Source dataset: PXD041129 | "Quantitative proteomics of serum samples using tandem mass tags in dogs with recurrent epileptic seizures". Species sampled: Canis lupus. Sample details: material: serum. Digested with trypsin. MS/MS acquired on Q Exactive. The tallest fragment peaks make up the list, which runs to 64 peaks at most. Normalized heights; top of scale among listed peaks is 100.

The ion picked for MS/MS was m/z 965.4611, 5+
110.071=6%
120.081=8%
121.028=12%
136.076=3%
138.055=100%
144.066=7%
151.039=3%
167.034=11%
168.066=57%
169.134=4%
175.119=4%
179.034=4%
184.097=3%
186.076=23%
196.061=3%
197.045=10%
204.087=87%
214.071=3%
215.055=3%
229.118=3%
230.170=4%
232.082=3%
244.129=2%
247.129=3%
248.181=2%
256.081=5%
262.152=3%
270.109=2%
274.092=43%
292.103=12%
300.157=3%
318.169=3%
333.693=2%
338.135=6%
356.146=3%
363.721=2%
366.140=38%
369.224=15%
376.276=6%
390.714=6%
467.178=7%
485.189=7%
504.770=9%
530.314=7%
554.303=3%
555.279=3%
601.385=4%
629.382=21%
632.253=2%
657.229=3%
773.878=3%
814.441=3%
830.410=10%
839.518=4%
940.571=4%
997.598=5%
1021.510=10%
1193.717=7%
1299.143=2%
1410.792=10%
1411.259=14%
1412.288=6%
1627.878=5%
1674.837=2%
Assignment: unidentified
Neutral mass: 4822.269 Da